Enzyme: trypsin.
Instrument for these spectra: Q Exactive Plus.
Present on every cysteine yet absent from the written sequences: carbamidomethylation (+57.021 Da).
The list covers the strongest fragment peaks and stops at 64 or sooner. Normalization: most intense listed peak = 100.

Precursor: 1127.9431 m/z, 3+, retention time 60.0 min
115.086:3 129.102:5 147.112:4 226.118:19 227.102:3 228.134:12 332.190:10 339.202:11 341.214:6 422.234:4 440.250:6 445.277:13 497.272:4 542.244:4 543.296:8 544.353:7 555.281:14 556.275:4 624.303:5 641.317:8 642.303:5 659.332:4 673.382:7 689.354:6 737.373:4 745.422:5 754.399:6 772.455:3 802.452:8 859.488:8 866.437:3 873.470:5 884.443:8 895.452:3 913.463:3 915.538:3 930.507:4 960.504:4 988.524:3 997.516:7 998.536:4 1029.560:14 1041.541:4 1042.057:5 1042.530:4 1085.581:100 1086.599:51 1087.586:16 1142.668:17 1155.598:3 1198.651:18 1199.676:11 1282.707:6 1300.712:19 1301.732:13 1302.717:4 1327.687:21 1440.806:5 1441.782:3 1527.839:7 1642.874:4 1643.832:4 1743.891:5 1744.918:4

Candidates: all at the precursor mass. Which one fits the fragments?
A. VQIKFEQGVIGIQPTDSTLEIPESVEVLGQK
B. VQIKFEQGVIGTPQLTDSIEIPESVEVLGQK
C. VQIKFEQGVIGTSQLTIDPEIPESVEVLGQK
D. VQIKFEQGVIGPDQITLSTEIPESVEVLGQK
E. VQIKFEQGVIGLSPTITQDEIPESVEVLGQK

Best fit: B

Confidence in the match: high, 99%
Peak annotations:
ion	m/z
y1-18	129.102
y1	147.112
PQ internal	226.118
PE internal	227.102
b2	228.134
y3	332.190
PQL internal	339.202
b3	341.214
TPQL internal	440.250
y4	445.277
PESVE internal	542.244
y10^2	543.296
y5	544.353
PESVEV internal	641.317
PQLTDS internal	642.303
y6	673.382
b6	745.422
y7	772.455
y8	859.488
b7	873.470
b8-17	913.463
b8	930.507
y9	988.524
b9	1029.560
y19^2	1041.541
y10	1085.581
b10	1142.668
y11	1198.651
b11	1199.676
b12-18	1282.707
b12	1300.712
y12	1327.687
y13	1440.806
y14	1527.839
y15	1642.874
y16	1743.891